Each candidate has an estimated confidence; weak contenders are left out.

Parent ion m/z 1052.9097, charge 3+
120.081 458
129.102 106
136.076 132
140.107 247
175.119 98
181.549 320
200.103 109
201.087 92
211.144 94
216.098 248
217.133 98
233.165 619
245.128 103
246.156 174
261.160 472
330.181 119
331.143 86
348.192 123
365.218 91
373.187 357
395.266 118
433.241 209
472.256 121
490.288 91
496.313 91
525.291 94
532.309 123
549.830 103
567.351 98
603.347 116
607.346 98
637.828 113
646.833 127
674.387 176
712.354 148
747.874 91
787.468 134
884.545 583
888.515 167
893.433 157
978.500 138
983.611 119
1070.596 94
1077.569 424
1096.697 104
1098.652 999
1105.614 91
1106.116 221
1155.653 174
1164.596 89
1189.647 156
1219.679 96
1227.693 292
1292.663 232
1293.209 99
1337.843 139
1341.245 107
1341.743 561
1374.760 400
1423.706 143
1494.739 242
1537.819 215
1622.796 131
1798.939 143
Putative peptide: FLSQPFQVAEVFTGHMGK[Propionyl]LVPLK[Propionyl]ETIK (0.40)
Ion assignments:
ion	m/z
y4	490.288
y7	884.545
y8	983.611
y9	1096.697
y11	1337.843
y19^2	1105.614
y23^2	1341.245
b2	261.160
b3	348.192
y1-H2O	129.102
b3-H2O	330.181
a2	233.165
internal QPF	373.187
internal PLK[Propionyl]	395.266
internal PFQV	472.256
imm F	120.081
y19^2 M+1	1106.116

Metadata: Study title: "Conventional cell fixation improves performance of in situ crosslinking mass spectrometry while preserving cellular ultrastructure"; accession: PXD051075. Species listed for the study: Escherichia coli and Homo sapiens. Conditions of this sample: strain: A549; material: cells; treatment: 4% formaldehyde fixation; dose: 1 mM labeling reagent; time: 30 min labeling; medium: Ham's F-12K with 10% FBS. The enzyme used for digestion was trypsin. Instrument: Orbitrap Eclipse (fragmentation by HCD).